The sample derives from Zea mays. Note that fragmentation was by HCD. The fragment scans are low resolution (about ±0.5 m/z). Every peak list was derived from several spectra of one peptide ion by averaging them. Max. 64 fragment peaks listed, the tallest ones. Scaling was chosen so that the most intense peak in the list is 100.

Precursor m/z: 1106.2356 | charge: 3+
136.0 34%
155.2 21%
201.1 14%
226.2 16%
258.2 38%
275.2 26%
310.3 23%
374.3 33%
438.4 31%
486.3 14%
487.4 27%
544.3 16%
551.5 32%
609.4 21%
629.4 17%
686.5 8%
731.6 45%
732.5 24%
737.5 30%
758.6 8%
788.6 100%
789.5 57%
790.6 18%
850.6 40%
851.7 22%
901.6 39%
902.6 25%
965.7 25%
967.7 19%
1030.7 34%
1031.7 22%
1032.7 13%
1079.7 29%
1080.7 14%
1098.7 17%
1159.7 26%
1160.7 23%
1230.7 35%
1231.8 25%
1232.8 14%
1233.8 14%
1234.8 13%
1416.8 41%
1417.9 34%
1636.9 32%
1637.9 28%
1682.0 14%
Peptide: KPLVLWLN[+0.9840]GGPGC[+57.0215]SSIGYGEAEELGPFLVQK
Confidence: 0.99
Modifications: deamidation on N8 and carbamidomethylation on C13 | Chemical formula: C152H234N36O45S | Cleavages seen: 18 of 30 | Order not fixed by the main ion series: K1-P2, L3-V4, G9-G12, C13-I16, G17-Y18, G19-E20, P26-F27, Q30-K31
Peaks accounted for:
ion	m/z
y2	275.2
y3	374.3
y4	487.4
y6	731.6
y7	788.6
y8	901.6
y9	1030.7
y10	1159.7
y11	1230.7
y13	1416.8
y15	1636.9
b2	226.2
b4	438.4
b5	551.5
b6	737.5
b7	850.6
b8	965.7
b12	1233.8
b10 or b21^2	1079.7
imm. Y	136.0
y6 iso1	732.5
y7 iso1	789.5
b7 iso1	851.7
y8 iso1	902.6
y9 iso1	1031.7
y10 iso1	1160.7
y11 iso1	1231.8
b12 iso1	1234.8
y13 iso1	1417.9
y15 iso1	1637.9